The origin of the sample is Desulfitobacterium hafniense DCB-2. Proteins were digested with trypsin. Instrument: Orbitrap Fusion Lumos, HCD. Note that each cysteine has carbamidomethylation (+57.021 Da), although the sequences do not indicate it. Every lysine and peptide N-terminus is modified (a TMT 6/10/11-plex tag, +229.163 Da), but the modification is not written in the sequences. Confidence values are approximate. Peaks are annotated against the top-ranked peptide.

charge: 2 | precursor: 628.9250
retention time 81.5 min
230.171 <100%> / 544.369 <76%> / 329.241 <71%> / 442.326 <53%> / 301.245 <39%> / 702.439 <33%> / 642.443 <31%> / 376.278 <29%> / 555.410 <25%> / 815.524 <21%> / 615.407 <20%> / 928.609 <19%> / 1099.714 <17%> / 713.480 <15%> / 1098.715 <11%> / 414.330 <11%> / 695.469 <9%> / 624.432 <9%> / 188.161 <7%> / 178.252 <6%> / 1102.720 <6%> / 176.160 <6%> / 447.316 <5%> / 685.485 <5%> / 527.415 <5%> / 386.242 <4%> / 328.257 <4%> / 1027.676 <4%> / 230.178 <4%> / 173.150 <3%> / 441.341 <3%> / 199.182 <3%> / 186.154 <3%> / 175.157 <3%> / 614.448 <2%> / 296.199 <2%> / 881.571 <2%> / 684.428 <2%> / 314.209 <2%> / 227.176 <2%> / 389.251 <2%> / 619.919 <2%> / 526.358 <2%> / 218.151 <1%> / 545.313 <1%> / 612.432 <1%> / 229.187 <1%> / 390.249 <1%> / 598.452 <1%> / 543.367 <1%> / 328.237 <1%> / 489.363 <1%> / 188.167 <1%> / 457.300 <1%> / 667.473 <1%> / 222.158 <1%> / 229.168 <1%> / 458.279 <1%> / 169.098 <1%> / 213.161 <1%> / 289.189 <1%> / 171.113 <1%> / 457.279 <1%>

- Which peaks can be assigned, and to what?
  y1 +K at 376.278 | y2 +A at 447.316 | y3 +P at 544.369 | y4 +A at 615.407 | y5 +S at 702.439 | y6 +I at 815.524 | y7 +I at 928.609 | b1 +V at 329.241 | b2 +I at 442.326 | b3 +I at 555.410 | b4 +S at 642.443 | b5 +A at 713.480 | b7 +PA at 881.571 | y3-H2O at 526.358 | y5-H2O at 684.428 | b4-H2O at 624.432 | b5-H2O at 695.469 | a1 at 301.245 | a2 at 414.330 | a3 at 527.415 | a4 at 614.448 | a5 at 685.485 | precursor-H2O^2 at 619.919 | int(AP) at 169.098 | int(II-CO) at 199.182 | int(II) at 227.176 | int(IIS-H2O) at 296.199 | int(IIS) at 314.209 | whole tag at 230.171

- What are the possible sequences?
  VIISAPAK
Estimated probability: 99%

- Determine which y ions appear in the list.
  y1, y2, y3, y4, y5, y6 and y7.

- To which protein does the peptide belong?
  Glyceraldehyde-3-phosphate dehydrogenase (Dhaf_2781, B8FX86), residues 117 to 124.